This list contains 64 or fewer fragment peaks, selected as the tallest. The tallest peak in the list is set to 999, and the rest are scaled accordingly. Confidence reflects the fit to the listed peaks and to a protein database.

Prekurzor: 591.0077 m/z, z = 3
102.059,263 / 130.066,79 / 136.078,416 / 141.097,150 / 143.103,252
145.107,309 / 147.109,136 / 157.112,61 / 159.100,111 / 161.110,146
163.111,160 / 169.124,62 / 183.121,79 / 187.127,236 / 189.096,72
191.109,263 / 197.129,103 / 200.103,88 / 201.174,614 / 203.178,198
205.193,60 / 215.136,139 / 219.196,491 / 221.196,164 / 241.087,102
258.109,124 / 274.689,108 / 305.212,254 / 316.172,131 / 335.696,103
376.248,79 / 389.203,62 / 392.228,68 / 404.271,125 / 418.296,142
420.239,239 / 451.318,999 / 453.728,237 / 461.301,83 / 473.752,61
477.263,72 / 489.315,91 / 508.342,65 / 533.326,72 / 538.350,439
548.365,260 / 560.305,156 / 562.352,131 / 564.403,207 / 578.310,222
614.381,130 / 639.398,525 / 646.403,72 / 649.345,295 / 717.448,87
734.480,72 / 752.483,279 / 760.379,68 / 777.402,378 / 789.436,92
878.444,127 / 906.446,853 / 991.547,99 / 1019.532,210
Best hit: [iTRAQ8plex]-DGTAQEILTSK[iTRAQ8plex]
Match probability: 0.99
PTMs: an iTRAQ 8-plex tag on the N-terminus and an iTRAQ 8-plex tag on K11 | Elemental formula: C62[13C]14H131N19[15N]2O26 | Monoisotopic mass: 1769.9985 Da | Error: +1.6 ppm | Bonds covered: 10 of 10 | From protein: WIT1/2 N-terminal helical bundle domain-containing protein (LLUT_LOCUS30415, A0AAV1Y6E3) | Location: 1064-1074 | Precursor neutral mass: 1770.001 Da | Stretches of unproven order: none
Peaks accounted for: 451.318: y1+ | 538.350: y2+ | 639.398: y3+ | 752.483: y4+ | 420.239: b1+ | 477.263: b2+ | 578.310: b3+ | 649.345: b4+ | 777.402: b5+ | 906.446: b6+ | 1019.532: b7+ | 760.379: b5-NH3+ | 305.212: whole tag

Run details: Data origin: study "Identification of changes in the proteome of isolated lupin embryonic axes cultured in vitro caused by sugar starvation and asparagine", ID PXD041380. Organisms in this study: Lupinus albus and Lupinus mutabilis. Sample details: material: embryonic axes; time: 96 h in vitro culture; medium: Heller medium. Protease for the digest: trypsin. The mass spectrometer used for acquisition was Q Exactive.